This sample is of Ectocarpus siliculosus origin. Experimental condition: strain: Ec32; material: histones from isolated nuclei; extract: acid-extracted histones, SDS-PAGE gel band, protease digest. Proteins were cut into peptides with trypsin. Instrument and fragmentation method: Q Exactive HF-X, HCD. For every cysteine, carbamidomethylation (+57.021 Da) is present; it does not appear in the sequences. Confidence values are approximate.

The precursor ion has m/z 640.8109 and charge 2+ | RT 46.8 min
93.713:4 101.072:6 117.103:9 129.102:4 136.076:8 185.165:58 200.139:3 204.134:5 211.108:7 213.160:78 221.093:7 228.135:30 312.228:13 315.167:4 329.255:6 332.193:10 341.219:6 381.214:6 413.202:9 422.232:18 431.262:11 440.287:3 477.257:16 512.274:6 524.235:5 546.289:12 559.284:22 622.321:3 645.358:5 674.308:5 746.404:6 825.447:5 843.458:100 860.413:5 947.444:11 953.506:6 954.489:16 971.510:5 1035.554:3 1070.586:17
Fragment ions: 559.284 (y5), 674.308 (y6), 860.413 (y8), 947.444 (y9), 221.093 (b2), 136.076 (imm Y)
Best candidate: YGLSSVDPETGR (confidence 90%)
Elemental formula: C54H85N15O21
Calculated monoisotopic mass: 1279.6044 Da
Explained intensity: 10%
Backbone bonds with an ion: 5 of 11
From protein: Fe2OG dioxygenase domain-containing protein (Esi_0148_0058, D8LFE8)
Species: Ectocarpus siliculosus
Order not shown by the fragments: Y1-G2, S5-V6, P8-R12